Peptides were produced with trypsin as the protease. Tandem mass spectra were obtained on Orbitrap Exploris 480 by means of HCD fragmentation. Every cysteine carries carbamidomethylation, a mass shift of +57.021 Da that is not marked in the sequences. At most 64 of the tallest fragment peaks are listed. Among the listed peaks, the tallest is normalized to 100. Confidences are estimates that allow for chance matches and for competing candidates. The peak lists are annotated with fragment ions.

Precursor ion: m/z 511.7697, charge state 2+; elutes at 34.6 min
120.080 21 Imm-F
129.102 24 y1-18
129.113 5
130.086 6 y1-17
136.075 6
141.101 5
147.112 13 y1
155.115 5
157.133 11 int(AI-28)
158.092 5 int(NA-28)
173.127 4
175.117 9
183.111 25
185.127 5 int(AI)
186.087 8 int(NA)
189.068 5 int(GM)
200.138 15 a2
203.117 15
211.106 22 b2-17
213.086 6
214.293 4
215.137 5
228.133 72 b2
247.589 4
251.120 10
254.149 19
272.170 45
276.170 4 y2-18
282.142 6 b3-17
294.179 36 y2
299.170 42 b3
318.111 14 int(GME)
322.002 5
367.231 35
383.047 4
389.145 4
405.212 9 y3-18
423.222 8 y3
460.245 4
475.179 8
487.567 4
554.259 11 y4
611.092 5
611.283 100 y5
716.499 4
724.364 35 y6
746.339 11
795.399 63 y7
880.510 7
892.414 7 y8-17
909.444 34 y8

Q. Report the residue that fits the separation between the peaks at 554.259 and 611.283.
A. The observed gap, 57.024, agrees with the residue mass of glycine (G), 57.021.

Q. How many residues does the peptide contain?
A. 9 residues in total.

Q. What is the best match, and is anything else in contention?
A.
  LNAIGMEFK, secure

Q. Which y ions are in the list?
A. y1, y2, y3, y4, y5, y6, y7 and y8.

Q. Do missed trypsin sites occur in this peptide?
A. Missed cleavages: none.

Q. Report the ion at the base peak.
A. Peak m/z 611.283 -> y5: the last 5 residues (GMEFK), charge 1+.

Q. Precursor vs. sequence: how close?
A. Since the calculated m/z is 511.7706, the error works out to -1.8 ppm.